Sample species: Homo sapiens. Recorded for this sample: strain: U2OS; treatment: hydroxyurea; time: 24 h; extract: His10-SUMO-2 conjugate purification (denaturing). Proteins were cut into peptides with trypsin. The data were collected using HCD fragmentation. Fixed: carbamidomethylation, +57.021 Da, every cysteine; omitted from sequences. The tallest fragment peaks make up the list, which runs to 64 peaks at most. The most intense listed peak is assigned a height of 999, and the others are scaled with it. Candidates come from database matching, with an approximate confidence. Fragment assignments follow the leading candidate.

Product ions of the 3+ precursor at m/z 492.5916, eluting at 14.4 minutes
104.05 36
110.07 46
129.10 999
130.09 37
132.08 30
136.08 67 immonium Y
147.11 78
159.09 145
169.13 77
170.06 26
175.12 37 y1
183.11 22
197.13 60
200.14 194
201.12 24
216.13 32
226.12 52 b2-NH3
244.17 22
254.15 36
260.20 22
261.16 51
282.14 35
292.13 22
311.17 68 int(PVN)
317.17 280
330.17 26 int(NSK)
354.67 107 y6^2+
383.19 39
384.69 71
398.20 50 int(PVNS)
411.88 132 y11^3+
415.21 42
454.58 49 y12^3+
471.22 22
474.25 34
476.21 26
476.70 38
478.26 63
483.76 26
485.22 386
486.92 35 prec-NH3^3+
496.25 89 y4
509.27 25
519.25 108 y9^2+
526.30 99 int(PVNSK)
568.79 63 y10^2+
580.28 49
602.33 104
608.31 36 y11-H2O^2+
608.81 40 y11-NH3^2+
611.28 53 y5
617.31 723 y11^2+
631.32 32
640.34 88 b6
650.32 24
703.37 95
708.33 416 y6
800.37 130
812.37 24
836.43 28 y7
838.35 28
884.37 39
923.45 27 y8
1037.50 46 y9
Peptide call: (+43.01)-AKPVNSKPDSAYR (confidence 99%)
Modified residues: carbamylation on the N-terminus; Elemental formula: C63H102N20O21; Calculated monoisotopic mass: 1474.7528 Da; Precursor mass error: +0.1 ppm; Taxon: Homo sapiens; Neutral mass: 1474.753 Da; Residues whose order the peaks leave open: S10-Y12